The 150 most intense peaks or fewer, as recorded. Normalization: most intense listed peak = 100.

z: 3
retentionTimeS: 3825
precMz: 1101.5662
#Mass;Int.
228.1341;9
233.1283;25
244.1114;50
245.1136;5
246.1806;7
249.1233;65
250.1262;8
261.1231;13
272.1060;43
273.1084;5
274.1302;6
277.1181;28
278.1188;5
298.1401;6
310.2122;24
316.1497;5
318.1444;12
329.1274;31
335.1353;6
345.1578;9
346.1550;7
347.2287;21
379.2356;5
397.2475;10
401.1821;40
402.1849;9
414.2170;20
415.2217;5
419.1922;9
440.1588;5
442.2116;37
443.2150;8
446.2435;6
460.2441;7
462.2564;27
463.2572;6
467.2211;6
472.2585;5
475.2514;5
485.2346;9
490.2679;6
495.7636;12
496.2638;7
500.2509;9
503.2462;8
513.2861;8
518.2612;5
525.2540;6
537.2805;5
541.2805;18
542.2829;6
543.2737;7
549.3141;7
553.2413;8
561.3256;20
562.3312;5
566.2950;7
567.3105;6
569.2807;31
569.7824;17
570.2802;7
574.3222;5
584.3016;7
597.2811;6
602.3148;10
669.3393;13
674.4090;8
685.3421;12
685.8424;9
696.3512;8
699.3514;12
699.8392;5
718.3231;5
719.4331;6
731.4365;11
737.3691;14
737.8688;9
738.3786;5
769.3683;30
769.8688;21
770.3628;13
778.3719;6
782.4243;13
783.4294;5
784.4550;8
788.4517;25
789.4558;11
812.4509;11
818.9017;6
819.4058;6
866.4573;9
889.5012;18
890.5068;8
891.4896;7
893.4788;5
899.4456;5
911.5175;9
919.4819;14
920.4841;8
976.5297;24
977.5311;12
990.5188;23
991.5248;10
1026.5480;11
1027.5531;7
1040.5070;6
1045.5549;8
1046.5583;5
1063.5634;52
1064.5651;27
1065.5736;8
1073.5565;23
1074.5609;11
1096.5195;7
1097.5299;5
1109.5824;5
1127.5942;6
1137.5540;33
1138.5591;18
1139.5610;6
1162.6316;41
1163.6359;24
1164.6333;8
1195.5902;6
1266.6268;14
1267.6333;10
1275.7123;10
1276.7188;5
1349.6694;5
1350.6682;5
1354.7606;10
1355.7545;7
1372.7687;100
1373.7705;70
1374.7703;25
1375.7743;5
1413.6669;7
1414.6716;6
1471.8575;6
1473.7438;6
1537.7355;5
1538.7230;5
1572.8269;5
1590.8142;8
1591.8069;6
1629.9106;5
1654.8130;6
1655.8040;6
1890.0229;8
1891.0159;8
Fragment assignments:
| m/z | ion |
|---|---|
| 228.1341 | internal-GGL |
| 246.1806 | y(2) |
| 249.1233 | a(2) |
| 250.1262 | a(2) 13C |
| 277.1181 | b(2) |
| 278.1188 | b(2) 13C |
| 298.1401 | internal-VDT-H2O |
| 310.2122 | internal-VPI |
| 316.1497 | internal-VDT |
| 318.1444 | internal-PYG |
| 329.1274 | internal-PC(+71.04)G |
| 345.1578 | internal-C(+71.04)GL |
| 347.2287 | y(3) |
| 397.2475 | internal-PIVS |
| 415.2217 | internal-VDTV |
| 419.1922 | internal-PYGT |
| 442.2116 | internal-PC(+71.04)GL |
| 443.2150 | internal-PC(+71.04)GL 13C |
| 462.2564 | y(4) |
| 463.2572 | y(4) 13C |
| 518.2612 | internal-PYGTV |
| 541.2805 | internal-PC(+71.04)GLV |
| 542.2829 | internal-PC(+71.04)GLV 13C |
| 561.3256 | y(5) |
| 562.3312 | y(5) 13C |
| 669.3393 | internal-PC(+71.04)GLVQ |
| 674.4090 | y(6) |
| 718.3231 | b(6) |
| 731.4365 | y(7) |
| 788.4517 | y(8) |
| 789.4558 | y(8) 13C |
| 889.5012 | y(9) |
| 890.5068 | y(9) 13C |
| 976.5297 | y(10) |
| 977.5311 | y(10) 13C |
| 1045.5549 | y(11)-H2O |
| 1046.5583 | y(11)-H2O 13C |
| 1063.5634 | y(11) |
| 1064.5651 | y(11) 13C |
| 1065.5736 | y(11) 13C2 |
| 1162.6316 | y(12) |
| 1163.6359 | y(12) 13C |
| 1164.6333 | y(12) 13C2 |
| 1195.5902 | b(10) |
| 1266.6268 | b(11) |
| 1267.6333 | b(11) 13C |
| 1275.7123 | y(13) |
| 1276.7188 | y(13) 13C |
| 1349.6694 | b(12)-CH4SO |
| 1350.6682 | b(12)-CH4SO 13C |
| 1354.7606 | y(14)-H2O |
| 1355.7545 | y(14)-H2O 13C |
| 1372.7687 | y(14) |
| 1373.7705 | y(14) 13C |
| 1374.7703 | y(14) 13C2 |
| 1375.7743 | y(14) 13C3 |
| 1413.6669 | b(12) |
| 1414.6716 | b(12) 13C |
| 1629.9106 | y(17) |
| 1890.0229 | y(19) |
| 1891.0159 | y(19) 13C |
Best match: FEPC(+71.04)GLVQLHAM(+15.99)PYGTVPIVSSTGGLVDTVK (70%)
Neutral mass: 3301.677 Da

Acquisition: The protease here was trypsin. Fragmented by HCD.